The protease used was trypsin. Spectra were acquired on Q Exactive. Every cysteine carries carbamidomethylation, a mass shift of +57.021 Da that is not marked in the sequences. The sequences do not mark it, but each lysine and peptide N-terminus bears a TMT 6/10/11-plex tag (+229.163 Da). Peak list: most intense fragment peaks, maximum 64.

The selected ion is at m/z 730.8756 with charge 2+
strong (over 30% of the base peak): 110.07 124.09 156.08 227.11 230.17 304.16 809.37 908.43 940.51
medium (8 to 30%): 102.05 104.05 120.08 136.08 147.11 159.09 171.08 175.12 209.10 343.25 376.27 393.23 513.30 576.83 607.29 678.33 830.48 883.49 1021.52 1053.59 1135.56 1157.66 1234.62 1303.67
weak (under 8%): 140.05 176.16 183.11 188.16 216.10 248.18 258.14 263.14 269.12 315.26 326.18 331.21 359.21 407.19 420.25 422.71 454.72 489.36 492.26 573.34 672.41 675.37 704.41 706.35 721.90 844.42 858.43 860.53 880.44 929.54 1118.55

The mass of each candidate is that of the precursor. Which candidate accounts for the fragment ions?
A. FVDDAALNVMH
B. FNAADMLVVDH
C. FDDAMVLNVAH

It is C, FDDAMVLNVAH.

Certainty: 0.99
Identified fragments:
mz,ion
104.05,imm(M)
110.07,imm(H)
120.08,imm(F)
156.08,y1
209.10,y2-H2O
227.11,y2
230.17,cleaved tag
326.18,y3
492.26,b2
607.29,b3
678.33,b4
809.37,b5
880.44,a6
908.43,b6
1021.52,b7
1135.56,b8
1234.62,b9